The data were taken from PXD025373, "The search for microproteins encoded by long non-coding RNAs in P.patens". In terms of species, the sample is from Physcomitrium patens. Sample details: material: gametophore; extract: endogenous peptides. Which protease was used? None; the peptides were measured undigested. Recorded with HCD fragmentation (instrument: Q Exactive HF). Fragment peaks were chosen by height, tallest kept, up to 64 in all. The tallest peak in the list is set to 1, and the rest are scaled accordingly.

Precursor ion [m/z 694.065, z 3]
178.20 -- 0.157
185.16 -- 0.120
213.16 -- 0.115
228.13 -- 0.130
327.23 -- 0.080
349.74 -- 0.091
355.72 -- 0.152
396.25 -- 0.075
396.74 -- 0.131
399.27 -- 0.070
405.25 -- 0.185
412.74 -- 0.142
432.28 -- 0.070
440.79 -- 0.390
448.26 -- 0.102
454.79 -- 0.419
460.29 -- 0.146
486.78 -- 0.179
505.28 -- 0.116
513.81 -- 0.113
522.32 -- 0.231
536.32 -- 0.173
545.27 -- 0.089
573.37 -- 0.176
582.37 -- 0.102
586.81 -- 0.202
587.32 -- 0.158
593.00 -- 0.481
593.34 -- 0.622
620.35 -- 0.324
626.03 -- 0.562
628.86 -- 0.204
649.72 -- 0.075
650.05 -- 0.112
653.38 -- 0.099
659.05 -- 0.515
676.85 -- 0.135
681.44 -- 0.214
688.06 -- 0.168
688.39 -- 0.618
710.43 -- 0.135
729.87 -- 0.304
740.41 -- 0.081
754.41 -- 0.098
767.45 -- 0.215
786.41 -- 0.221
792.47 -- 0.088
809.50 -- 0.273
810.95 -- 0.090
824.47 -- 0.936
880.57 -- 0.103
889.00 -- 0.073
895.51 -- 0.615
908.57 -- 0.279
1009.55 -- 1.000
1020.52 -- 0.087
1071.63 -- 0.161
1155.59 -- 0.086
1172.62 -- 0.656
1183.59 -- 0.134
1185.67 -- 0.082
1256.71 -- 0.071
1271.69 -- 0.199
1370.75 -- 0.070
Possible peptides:
- [Acetyl]-ARKLAVQVYNAGGHLRVVS: 95%
Mods: acetylation on the N-terminus | Theoretical neutral mass: 2079.1701 Da | Explained intensity: 67% | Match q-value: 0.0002 | Source protein: glycerate dehydrogenase (LOC112272755, A9U188) | Residues: 2-20
Identified fragments:
228.13	internal VQ
355.72	y6^2+
396.25	b7-H2O^2+
396.74	b7-NH3^2+
405.25	b7^2+
412.74	y8^2+
448.26	y9^2+
454.79	b8^2+
460.29	y4
505.28	y10^2+
536.32	b9^2+
573.37	y5
582.37	b5
586.81	y11^2+
593.34	b10^2+
620.35	b11-NH3^2+
628.86	b11^2+
681.44	b6
688.06	precursor-H2O^3+
688.39	precursor-NH3^3+
710.43	y6
754.41	b14^2+
767.45	y7
792.47	b7-NH3
809.50	b7
810.95	b15^2+
824.47	y8
880.57	a8
889.00	b16^2+
895.51	y9
908.57	b8
1009.55	y10
1071.63	b9
1155.59	y11-NH3
1172.62	y11
1185.67	b10
1256.71	b11
1271.69	y12
1370.75	b13